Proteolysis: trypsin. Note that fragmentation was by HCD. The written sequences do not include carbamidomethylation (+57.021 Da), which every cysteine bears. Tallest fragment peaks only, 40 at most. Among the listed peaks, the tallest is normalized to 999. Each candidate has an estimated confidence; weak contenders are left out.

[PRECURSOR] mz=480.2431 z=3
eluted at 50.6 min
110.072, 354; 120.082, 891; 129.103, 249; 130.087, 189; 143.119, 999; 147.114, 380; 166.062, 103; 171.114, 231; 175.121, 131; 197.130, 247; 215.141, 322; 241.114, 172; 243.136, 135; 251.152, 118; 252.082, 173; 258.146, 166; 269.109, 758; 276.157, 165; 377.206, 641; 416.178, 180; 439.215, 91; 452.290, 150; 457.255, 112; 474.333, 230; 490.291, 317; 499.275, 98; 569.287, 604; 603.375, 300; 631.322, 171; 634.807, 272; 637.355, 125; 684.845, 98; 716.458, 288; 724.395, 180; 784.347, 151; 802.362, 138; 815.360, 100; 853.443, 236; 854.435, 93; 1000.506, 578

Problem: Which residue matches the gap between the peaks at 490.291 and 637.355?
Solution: Subtraction gives 147.064, which matches the residue mass of phenylalanine (F) (147.068).

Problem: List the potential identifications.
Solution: AVMHFESFITEK
Conf.: 0.99
Runners-up: none

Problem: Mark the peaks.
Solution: 143.119 (a2) | 120.082 (imm F) | 269.109 (int(MH)) | 377.206 (y3) | 569.287 (y9(2+)) | 1000.506 (y8) | 147.114 (y1) | 110.072 (imm H) | 215.141 (int(IT)) | 490.291 (y4) | 634.807 (y10(2+)) | 129.103 (y1-H2O) | 197.130 (int(IT-H2O)) | 853.443 (y7) | 171.114 (b2) | 130.087 (y1-NH3) | 724.395 (y6) | 416.178 (int(MHF)) | 241.114 (int(MH-CO)) | 258.146 (y2-H2O) | 276.157 (y2) | 784.347 (b7-H2O) | 802.362 (b7) | 637.355 (y5) | 439.215 (b4)

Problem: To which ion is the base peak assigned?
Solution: The peak at m/z 143.119 is a2: the first 2 residues (AV), charge 1+, minus CO.

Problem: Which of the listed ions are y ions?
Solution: y1, y2, y3, y4, y5, y6, y7, y8, y9 and y10.

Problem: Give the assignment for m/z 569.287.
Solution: The ion at m/z 569.287 is y9(2+), corresponding to the last 9 residues (HFESFITEK), charge 2+.